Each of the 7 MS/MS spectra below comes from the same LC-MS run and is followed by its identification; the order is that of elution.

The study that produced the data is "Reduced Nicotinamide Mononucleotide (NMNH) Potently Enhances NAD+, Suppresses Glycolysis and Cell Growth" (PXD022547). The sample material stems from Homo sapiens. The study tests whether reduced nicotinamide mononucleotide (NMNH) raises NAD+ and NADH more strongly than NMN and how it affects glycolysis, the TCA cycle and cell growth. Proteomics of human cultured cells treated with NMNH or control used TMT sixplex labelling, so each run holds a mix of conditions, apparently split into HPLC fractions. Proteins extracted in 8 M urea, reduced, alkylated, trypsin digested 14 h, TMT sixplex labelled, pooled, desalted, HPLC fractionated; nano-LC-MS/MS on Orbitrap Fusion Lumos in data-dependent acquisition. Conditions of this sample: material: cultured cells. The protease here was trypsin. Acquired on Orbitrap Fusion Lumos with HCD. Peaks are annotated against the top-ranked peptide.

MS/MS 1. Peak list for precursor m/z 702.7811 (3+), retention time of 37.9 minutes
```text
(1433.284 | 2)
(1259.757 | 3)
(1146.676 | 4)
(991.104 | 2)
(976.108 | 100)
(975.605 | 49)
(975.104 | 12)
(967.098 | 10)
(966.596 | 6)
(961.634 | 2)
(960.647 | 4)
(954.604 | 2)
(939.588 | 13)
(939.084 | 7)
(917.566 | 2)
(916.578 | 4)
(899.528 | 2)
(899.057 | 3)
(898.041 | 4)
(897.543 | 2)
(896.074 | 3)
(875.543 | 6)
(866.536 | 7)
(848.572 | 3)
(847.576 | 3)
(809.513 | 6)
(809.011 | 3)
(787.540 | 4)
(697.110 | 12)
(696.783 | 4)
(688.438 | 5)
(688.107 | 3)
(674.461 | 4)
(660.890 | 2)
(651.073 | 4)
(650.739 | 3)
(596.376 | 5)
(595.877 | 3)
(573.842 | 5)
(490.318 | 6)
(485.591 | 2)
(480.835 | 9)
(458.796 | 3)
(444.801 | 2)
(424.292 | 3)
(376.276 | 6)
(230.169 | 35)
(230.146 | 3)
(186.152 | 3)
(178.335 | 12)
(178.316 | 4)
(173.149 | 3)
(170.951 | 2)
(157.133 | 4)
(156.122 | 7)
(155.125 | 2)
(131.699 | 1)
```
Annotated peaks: y1 = 376.276 | y2 = 490.318 | y3 = 847.576 | y3++ = 424.292 | y4++ = 480.835 | y6++ = 595.877 | b2 = 674.461 | b3 = 787.540 | b4 = 916.578 | b4++ = 458.796 | b6 = 1146.676 | b6++ = 573.842 | b7 = 1259.757 | b8++ = 809.011 | p-H2O+++ = 696.783 | p-NH3+++ = 697.110 | intact tag = 230.169 | y6++ iso1 = 596.376 | b8++ iso1 = 809.513
Best candidate: (+229.16)-SK(+229.16)IETEIK(+229.16)NK(+229.16)
Chance of being right: 99%
Lower-ranked matches: nothing close
Modifications: a TMT 6/10/11-plex tag on the N-terminus, a TMT 6/10/11-plex tag on K2, a TMT 6/10/11-plex tag on K8 and a TMT 6/10/11-plex tag on K10
Formula: C83[13C]16H172N18[15N]4O26
Bonds covered: 7 of 9

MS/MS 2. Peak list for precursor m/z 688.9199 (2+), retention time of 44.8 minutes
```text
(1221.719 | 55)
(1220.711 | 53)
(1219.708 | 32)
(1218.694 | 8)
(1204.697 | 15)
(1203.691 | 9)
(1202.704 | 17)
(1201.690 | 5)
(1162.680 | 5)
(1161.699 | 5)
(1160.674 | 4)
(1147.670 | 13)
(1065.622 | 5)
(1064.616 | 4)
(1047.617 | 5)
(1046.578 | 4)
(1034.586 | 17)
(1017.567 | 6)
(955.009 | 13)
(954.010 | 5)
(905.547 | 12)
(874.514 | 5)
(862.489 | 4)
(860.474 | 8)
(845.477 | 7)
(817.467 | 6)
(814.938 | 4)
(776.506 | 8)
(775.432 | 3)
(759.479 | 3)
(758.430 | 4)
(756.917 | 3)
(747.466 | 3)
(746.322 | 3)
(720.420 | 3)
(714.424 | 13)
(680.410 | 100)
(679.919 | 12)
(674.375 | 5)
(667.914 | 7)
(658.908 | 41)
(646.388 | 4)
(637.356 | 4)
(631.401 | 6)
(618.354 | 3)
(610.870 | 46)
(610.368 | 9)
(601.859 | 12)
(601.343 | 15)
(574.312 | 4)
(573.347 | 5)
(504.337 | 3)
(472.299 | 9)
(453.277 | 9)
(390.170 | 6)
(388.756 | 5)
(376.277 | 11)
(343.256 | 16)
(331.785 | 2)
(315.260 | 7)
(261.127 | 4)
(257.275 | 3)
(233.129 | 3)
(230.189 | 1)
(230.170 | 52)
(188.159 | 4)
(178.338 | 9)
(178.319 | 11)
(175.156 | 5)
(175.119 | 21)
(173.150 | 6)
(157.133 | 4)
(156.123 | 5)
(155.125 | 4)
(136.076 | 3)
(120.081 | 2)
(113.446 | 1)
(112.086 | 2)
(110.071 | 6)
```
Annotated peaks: y1 = 175.119 | y4 = 776.506 | y4++ = 388.756 | y5 = 905.547 | y5++ = 453.277 | y6 = 1034.586 | b1 = 343.256 | b2 = 472.299 | b3 = 601.343 | b4 = 714.424 | b5 = 845.477 | b6++ = 601.859 | y3-NH3 = 646.388 | y4-NH3 = 759.479 | y6-NH3 = 1017.567 | a1 = 315.260 | a3 = 573.347 | a5 = 817.467 | p-H2O++ = 679.919 | p-NH3++ = 680.410 | imm R-NH3 = 112.086 | intact tag = 230.170
Best candidate: (+229.16)-LEEIMK(+229.16)R
Chance of being right: 90%
Lower-ranked matches: (+229.16)-IEEIMK(+229.16)R - 5%
Modifications: a TMT 6/10/11-plex tag on the N-terminus and a TMT 6/10/11-plex tag on K6
Formula: C55[13C]8H111N13[15N]2O16S
Bonds covered: 6 of 6

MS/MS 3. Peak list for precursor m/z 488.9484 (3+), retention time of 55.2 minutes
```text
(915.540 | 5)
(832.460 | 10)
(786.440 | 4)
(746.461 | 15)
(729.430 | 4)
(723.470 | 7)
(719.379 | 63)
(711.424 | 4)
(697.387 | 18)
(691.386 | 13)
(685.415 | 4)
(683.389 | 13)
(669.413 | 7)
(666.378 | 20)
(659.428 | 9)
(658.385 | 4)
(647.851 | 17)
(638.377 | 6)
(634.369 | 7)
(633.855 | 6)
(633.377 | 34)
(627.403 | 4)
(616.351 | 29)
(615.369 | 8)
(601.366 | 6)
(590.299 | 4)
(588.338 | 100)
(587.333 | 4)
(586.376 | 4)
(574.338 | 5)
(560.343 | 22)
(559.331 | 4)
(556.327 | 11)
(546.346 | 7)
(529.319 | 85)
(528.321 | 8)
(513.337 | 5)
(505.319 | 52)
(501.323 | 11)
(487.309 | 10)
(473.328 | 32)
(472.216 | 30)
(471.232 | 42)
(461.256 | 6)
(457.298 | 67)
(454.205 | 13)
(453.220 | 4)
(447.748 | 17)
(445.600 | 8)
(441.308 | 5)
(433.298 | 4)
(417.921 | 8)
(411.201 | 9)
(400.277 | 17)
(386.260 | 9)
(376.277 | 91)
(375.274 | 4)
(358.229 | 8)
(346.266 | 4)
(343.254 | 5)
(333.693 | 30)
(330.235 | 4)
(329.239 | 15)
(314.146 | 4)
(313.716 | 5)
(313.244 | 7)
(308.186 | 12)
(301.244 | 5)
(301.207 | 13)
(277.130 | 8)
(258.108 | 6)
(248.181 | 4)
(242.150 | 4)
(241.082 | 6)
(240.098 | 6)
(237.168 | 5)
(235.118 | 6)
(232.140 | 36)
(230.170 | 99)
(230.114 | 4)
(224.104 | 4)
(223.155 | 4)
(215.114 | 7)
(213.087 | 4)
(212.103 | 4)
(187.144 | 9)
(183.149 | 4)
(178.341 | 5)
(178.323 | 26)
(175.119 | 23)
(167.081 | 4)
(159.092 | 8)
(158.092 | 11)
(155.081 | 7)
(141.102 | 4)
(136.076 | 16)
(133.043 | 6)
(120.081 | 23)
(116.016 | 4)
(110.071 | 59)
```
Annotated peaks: y1 = 376.277 | y2 = 505.319 | y3 = 633.377 | y4 = 746.461 | b1 = 329.239 | b2 = 457.298 | b3 = 588.338 | b4 = 719.379 | b5 = 832.460 | y2-H2O = 487.309 | y3-H2O = 615.369 | y3-NH3 = 616.351 | y3-H2O++ = 308.186 | y4-NH3 = 729.430 | a1 = 301.244 | a3 = 560.343 | a4 = 691.386 | intact tag = 230.170
Best candidate: (+229.16)-VQMMLQEK(+229.16)
Chance of being right: 99%
Lower-ranked matches: nothing close
Modifications: a TMT 6/10/11-plex tag on the N-terminus and a TMT 6/10/11-plex tag on K8
Formula: C58[13C]8H115N13[15N]2O17S2
Bonds covered: 7 of 7

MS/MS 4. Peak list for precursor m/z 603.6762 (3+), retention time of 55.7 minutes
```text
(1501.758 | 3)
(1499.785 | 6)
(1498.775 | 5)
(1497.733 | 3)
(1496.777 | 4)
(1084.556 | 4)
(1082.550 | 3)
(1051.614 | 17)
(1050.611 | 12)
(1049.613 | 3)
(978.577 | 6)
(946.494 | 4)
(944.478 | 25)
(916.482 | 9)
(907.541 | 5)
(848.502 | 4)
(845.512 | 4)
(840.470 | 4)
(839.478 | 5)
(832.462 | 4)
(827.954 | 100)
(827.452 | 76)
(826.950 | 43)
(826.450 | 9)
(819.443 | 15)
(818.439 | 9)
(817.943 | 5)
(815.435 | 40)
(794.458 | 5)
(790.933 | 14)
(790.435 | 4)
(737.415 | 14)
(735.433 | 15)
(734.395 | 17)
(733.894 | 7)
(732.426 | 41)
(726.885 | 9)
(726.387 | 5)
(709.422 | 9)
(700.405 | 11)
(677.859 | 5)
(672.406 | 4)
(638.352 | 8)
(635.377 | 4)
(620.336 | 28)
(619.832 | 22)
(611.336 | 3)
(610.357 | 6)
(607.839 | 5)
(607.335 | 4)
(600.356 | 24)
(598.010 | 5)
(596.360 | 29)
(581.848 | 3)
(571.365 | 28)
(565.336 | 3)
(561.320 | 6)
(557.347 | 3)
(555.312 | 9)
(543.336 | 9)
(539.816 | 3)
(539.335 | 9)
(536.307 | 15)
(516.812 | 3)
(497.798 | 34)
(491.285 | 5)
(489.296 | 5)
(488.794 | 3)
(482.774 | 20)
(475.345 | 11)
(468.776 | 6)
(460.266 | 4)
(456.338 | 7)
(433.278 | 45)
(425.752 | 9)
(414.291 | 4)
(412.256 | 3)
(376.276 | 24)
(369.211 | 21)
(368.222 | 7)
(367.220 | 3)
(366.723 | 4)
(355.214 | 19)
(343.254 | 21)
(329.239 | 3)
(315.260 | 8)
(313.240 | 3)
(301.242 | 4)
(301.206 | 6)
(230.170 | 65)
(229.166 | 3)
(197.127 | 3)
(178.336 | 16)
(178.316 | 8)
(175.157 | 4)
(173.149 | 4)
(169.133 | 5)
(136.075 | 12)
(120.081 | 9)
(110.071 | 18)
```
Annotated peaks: y1 = 376.276 | y2 = 539.335 | y3 = 596.360 | y5++ = 433.278 | y6++ = 497.798 | y7++ = 555.312 | y8++ = 619.832 | y10++ = 733.894 | b1 = 343.254 | b2 = 456.338 | b3 = 571.365 | b4 = 700.405 | b5 = 815.435 | b6 = 944.478 | b8++ = 607.335 | y4-NH3 = 735.433 | y4-NH3++ = 368.222 | y6-H2O++ = 488.794 | a1 = 315.260 | a6 = 916.482 | imm Y = 136.075 | intact tag = 230.170 | b8++ iso1 = 607.839 | y8++ iso1 = 620.336
Best candidate: (+229.16)-LLDEDEIRGYK(+229.16)
Chance of being right: 99%
Lower-ranked matches: nothing close
Modifications: a TMT 6/10/11-plex tag on the N-terminus and a TMT 6/10/11-plex tag on K11
Formula: C75[13C]8H135N17[15N]2O25
Bonds covered: 9 of 10

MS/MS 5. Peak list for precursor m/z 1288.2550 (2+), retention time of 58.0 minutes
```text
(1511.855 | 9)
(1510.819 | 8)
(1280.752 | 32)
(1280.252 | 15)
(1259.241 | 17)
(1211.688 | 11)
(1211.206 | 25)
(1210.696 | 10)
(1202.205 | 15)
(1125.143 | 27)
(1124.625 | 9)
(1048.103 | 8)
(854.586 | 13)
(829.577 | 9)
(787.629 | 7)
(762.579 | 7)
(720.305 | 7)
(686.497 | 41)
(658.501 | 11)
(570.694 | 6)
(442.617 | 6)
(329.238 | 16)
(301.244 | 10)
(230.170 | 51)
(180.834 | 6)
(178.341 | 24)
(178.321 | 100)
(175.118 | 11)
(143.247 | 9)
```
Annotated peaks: y1 = 175.118 | y5 = 829.577 | b1 = 329.238 | b2 = 686.497 | b4 = 854.586 | a1 = 301.244 | a2 = 658.501 | intact tag = 230.170
Best candidate: (+229.16)-VK(+229.16)PAPDETSFSEALLK(+229.16)R
Chance of being right: 90%
Lower-ranked matches: nothing close
Modifications: a TMT 6/10/11-plex tag on the N-terminus, a TMT 6/10/11-plex tag on K2 and a TMT 6/10/11-plex tag on K16
Formula: C108[13C]12H198N25[15N]3O33
Bonds covered: 5 of 16

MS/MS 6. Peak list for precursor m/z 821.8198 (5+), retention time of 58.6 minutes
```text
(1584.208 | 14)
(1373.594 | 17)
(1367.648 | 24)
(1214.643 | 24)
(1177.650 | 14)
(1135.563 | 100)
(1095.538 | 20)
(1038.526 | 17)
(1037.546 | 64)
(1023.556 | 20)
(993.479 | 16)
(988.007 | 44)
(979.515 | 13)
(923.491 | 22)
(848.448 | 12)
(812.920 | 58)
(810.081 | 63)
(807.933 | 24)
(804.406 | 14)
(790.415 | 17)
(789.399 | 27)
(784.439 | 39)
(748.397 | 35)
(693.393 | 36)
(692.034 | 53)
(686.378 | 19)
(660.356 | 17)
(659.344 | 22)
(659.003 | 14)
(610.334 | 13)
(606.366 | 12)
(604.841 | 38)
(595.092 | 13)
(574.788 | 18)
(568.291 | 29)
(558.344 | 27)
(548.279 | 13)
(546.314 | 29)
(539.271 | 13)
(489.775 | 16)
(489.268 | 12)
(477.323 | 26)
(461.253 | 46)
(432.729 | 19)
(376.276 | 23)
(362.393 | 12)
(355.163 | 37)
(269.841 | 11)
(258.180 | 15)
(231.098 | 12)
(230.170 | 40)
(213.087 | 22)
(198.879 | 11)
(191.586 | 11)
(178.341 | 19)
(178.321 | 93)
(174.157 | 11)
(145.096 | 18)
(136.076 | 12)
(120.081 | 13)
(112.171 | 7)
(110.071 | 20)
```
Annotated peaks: y1 = 376.276 | y2 = 477.323 | y3 = 606.366 | y4 = 693.393 | y6 = 923.491 | y7 = 1038.526 | y8 = 1135.563 | y8++ = 568.291 | b3 = 558.344 | b5 = 784.439 | b6++ = 461.253 | b8++ = 546.314 | b9++ = 610.334 | b16++ = 988.007 | b16+++ = 659.003 | b17++ = 1037.546 | b17+++ = 692.034 | b21++ = 1214.643 | b21+++ = 810.081 | b16-NH3++ = 979.515 | internal PD = 213.087 | internal TE = 231.098 | internal PAAD = 355.163 | imm H = 110.071 | intact tag = 230.170 | b16+++ iso1 = 659.344
Best candidate: (+229.16)-TLNPEHLGQGGVQREEVPAADLSDQVPDTESETK(+229.16)
Chance of being right: 90%
Lower-ranked matches: nothing close
Modifications: a TMT 6/10/11-plex tag on the N-terminus and a TMT 6/10/11-plex tag on K34
Formula: C168[13C]8H284N46[15N]2O64
Bonds covered: 15 of 33

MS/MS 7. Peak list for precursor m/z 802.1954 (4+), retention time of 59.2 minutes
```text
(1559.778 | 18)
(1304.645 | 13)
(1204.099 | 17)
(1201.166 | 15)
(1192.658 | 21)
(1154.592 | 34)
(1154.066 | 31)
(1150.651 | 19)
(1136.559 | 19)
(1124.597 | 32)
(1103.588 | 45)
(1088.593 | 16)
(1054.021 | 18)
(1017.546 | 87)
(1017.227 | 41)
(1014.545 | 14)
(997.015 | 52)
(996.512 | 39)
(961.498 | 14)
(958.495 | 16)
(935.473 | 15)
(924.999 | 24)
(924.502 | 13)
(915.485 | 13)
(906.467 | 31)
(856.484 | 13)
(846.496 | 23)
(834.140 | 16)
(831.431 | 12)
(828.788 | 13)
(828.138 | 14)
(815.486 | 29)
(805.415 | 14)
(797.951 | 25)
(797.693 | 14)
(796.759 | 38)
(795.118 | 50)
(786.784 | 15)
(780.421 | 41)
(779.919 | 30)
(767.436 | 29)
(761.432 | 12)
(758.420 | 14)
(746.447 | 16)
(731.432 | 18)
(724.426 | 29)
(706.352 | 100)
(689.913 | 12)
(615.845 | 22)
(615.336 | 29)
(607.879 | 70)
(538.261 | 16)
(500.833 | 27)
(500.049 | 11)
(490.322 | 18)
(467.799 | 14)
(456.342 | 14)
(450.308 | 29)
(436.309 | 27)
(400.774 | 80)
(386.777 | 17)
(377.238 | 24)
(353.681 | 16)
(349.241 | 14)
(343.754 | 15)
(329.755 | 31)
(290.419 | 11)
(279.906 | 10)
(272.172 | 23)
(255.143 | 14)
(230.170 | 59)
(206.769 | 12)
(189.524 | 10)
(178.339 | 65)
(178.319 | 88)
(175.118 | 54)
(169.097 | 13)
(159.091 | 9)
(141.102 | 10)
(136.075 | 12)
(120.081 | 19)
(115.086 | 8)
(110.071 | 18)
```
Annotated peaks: y1 = 175.118 | y4 = 538.261 | y6 = 706.352 | y6++ = 353.681 | y7 = 805.415 | y8 = 906.467 | y10 = 1136.559 | y12 = 1304.645 | y15 = 1559.778 | y18++ = 996.512 | y19++ = 1054.021 | y21++ = 1154.066 | b2++ = 343.754 | b3++ = 400.774 | b4++ = 450.308 | b5++ = 500.833 | b7++ = 607.879 | b16+++ = 724.426 | b17++ = 1150.651 | b17+++ = 767.436 | b18++ = 1201.166 | b19+++ = 834.140 | b10-NH3++ = 815.486 | b18-NH3++ = 1192.658 | p-H2O++++ = 797.693 | p-NH3++++ = 797.951 | imm F = 120.081 | imm Y = 136.075 | intact tag = 230.170 | y18++ iso1 = 997.015
Best candidate: (+229.16)-K(+229.16)VNVTVDYIRPASPATETVPAFSER
Chance of being right: 99%
Lower-ranked matches: nothing close
Modifications: a TMT 6/10/11-plex tag on the N-terminus and a TMT 6/10/11-plex tag on K1
Formula: C138[13C]8H235N35[15N]2O43
Bonds covered: 15 of 24